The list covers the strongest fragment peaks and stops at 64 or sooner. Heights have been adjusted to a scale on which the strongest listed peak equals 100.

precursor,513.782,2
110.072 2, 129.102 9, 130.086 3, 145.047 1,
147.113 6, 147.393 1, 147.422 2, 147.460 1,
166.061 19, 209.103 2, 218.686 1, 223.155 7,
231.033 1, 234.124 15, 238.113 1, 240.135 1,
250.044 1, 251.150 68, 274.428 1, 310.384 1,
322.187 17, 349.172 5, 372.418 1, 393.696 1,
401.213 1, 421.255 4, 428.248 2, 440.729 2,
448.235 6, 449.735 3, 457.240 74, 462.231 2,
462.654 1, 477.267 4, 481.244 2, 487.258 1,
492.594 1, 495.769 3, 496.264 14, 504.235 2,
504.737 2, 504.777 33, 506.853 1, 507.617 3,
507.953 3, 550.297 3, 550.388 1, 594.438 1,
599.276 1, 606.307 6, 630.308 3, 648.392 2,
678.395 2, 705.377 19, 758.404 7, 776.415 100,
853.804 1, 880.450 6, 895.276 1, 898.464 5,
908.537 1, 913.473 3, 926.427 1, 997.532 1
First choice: IHAVEKSDK (confident, 99%)
Cleavages seen: 7 of 8 | Order not fixed by the main ion series: S7-D8
Interpreted peaks: y1 at 147.113, y3 at 349.172, y4 at 477.267, y5 at 606.307, y6 at 705.377, y7 at 776.415, y8 at 913.473, y8(2+) at 457.240, b2 at 251.150, b3 at 322.187, b4 at 421.255, b5 at 550.297, b6 at 678.395, b8 at 880.450, b8(2+) at 440.729, y1-H2O at 129.102, y1-NH3 at 130.086, y7-H2O at 758.404, y8-H2O(2+) at 448.235, a2 at 223.155, prec-H2O(2+) at 504.777, HA internal at 209.103, AVEK internal at 428.248, immonium H at 110.072

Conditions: The sample: run type: standard. Frag. method: HCD. Sample: chemically synthesised peptides.